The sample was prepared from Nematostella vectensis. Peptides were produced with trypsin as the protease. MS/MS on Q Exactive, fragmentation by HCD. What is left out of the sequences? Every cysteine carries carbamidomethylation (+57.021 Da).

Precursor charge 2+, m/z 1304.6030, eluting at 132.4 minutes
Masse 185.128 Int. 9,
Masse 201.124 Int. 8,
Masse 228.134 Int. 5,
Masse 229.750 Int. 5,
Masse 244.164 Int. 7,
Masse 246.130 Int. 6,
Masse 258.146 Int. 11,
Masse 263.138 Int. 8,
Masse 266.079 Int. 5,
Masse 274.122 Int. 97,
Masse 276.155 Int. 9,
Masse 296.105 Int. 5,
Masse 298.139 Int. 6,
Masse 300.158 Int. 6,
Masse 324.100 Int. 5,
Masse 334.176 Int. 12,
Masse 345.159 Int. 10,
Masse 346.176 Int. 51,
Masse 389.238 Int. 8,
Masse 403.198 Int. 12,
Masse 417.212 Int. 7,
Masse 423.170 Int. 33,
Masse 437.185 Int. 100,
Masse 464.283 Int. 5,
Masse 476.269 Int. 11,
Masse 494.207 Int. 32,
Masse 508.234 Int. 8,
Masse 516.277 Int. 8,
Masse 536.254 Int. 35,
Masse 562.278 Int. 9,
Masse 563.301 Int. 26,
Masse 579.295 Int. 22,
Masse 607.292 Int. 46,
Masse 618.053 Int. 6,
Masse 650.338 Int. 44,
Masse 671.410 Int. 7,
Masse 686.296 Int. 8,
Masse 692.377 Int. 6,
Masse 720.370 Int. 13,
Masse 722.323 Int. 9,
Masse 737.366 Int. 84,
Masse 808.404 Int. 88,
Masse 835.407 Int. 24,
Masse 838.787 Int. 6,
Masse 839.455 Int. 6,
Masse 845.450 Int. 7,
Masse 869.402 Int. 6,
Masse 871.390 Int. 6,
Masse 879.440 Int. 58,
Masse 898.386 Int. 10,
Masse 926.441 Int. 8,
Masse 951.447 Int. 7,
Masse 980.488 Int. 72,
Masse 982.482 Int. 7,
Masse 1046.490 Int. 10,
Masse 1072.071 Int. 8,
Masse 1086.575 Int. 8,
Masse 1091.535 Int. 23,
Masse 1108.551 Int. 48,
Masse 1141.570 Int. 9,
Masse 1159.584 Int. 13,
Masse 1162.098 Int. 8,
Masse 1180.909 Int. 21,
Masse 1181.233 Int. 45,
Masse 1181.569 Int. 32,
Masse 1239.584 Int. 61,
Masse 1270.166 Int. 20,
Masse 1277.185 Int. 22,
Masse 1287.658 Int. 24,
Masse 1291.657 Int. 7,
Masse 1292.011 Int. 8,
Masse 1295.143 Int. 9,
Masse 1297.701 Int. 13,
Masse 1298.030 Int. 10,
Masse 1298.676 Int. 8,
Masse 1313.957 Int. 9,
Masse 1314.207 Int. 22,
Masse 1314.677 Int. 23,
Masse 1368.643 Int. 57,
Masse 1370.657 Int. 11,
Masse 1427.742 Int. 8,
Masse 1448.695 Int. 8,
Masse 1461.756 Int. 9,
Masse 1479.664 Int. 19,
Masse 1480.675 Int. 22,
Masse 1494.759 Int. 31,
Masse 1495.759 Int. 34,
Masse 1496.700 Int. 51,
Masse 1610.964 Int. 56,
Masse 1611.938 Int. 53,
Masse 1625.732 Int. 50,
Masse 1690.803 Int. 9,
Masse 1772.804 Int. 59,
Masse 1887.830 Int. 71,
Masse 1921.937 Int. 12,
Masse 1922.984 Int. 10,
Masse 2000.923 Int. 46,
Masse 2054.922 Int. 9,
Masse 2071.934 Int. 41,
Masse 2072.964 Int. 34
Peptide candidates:
1) LCYVALDFEQEMQTAASSSSLEK with an M+1 precursor (90%)
Calculated monoisotopic mass: 2606.1880 Da | Explained intensity: 64% | Backbone bonds with an ion: 19 of 22
Matched peaks: {"276.155": "y2 +EK", "389.238": "y3 +L", "476.269": "y4 +S", "563.301": "y5 +S", "650.338": "y6 +S", "737.366": "y7 +S", "808.404": "y8 +A", "879.440": "y9 +A", "980.488": "y10 +T", "1108.551": "y11 +Q", "1368.643": "y13 +EM", "1496.700": "y14 +Q", "1625.732": "y15 +E", "1772.804": "y16 +F", "1887.830": "y17 +D", "2000.923": "y18 +L", "2071.934": "y19 +A", "274.122": "b2 +LC", "437.185": "b3 +Y", "536.254": "b4 +V", "607.292": "b5 +A", "720.370": "b6 +L", "835.407": "b7 +D", "982.482": "b8 +F", "1239.584": "b10 +EQ", "258.146": "y2-H2O", "1091.535": "y11-NH3", "1479.664": "y14-NH3", "2054.922": "y19-NH3", "246.130": "a2", "579.295": "a5", "692.377": "a6", "185.128": "AL internal", "201.124": "SL internal", "263.138": "YV internal", "296.105": "CY-CO internal", "300.158": "ALD internal", "324.100": "CY internal", "334.176": "YVA internal", "423.170": "CYV internal", "494.207": "CYVA internal", "1480.675": "y14-NH3 13C"}